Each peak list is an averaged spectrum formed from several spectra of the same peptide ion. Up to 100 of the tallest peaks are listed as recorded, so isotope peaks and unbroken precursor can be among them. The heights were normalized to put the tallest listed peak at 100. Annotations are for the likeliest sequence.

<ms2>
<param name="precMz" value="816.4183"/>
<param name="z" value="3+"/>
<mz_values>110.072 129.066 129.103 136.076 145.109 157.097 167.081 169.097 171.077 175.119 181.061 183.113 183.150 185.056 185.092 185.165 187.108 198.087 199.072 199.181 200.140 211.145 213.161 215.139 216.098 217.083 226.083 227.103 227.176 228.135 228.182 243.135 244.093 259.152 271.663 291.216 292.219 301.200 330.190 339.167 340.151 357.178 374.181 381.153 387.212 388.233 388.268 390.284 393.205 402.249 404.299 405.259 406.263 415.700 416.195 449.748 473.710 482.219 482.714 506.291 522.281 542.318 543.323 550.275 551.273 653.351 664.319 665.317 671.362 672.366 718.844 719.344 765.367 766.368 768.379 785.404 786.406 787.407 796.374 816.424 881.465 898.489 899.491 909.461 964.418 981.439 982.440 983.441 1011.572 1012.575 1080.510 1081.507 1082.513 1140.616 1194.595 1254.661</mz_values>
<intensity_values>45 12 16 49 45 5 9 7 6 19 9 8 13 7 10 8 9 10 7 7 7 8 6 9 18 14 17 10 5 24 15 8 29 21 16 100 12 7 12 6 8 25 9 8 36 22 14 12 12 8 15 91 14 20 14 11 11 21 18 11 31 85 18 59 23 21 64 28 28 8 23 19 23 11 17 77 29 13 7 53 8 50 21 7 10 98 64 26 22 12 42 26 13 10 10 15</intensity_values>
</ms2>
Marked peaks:
y1 +K[iTRAQ4plex]	291.22
y2 +N	405.26
y3 +H	542.32
y3++	271.66
y4 +E	671.36
y5 +N	785.40
y5++	393.21
y6 +I	898.49
y6++	449.75
y7 +L	1011.57
y7++	506.29
y8 +E	1140.62
y9 +N	1254.66
b1 +[iTRAQ4plex]-N	259.15
b2 +A	330.19
b3 +G	387.21
b4 +Y	550.28
b5 +N	664.32
b6 +T	765.37
b8 +TD	981.44
b9 +V	1080.51
y2-NH3	388.23
y4-H2O	653.35
y5-NH3	768.38
y6-NH3	881.47
b8-NH3	964.42
a4	522.28
precursor+++	816.42
internal-AG	129.07
internal-VL-CO	185.17
internal-NT-H2O	198.09
internal-TD-H2O	199.07
internal-LI-CO	199.18
internal-LN-CO	200.14
internal-VL	213.16
internal-EL-CO	215.14
internal-NT	216.10
internal-TD	217.08
internal-NE-H2O	226.08
internal-LI	227.18
internal-LN	228.14
internal-EL	243.14
internal-NE	244.09
internal-LNE-H2O	339.17
internal-LNE	357.18
internal-NEH	381.15
immonium H	110.07
immonium Y	136.08
whole tag	145.11
y1 iso1	292.22
y2 iso1	406.26
y3 iso1	543.32
b4 iso1	551.27
b5 iso1	665.32
y4 iso1	672.37
b6 iso1	766.37
y5 iso1	786.41
y5 iso2	787.41
y6 iso1	899.49
b8 iso1	982.44
b8 iso2	983.44
y7 iso1	1012.58
b9 iso1	1081.51
b9 iso2	1082.51
Best candidate: [iTRAQ4plex]-NAGYNTTDVLNELINEHNK[iTRAQ4plex]
Conf.: almost certain, 99%
PTMs: an iTRAQ 4-plex tag on the N-terminus and an iTRAQ 4-plex tag on K19
Molecular formula: C99[13C]6H167N29[15N]2O36
Monoisotopic mass: 2446.2332 Da
Share of listed intensity explained: 82%
Order not fixed by the main ion series: T7-D8

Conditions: Taxonomy: Plasmodium falciparum. Peptide fragmentation: HCD.